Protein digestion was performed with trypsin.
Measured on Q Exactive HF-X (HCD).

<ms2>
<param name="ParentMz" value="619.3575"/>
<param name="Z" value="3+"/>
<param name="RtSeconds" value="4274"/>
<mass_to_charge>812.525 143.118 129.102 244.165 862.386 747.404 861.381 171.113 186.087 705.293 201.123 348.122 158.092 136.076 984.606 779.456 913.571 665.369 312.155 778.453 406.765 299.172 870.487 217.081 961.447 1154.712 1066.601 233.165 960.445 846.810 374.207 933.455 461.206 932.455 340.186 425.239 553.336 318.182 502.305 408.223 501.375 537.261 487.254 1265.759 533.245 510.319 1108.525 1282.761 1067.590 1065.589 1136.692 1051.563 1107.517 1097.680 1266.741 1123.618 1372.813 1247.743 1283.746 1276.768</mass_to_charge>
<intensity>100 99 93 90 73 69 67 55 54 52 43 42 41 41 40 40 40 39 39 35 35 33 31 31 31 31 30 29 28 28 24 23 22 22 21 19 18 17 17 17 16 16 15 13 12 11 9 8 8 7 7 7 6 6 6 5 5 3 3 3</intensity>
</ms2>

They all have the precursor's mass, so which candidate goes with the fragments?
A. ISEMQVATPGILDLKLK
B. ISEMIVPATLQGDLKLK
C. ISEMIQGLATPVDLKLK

(C)
Count of matched b and y ions: 4 for A, 4 for B and 9 for C.

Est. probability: 0.99
Annotated peaks: 812.525 y7 | 129.102 y1-H2O | 201.123 b2 | 348.122 int. SEM | 984.606 y9 | 913.571 y8 | 312.155 b3-H2O | 406.765 y7^2 | 299.172 int. IQG | 1154.712 y11 | 461.206 b4 | 425.239 int. PVDL | 553.336 int. PVDLK | 501.375 y4 | 1282.761 y12 | 1136.692 y11-H2O
Looks chimeric with: NRFDGDVGVFPLEFNK/3 at m/z 618.64, with 408.223 y3 | 533.245 b4 | 705.293 b6 | 747.404 y6 | 861.381 b8 | 1107.517 b10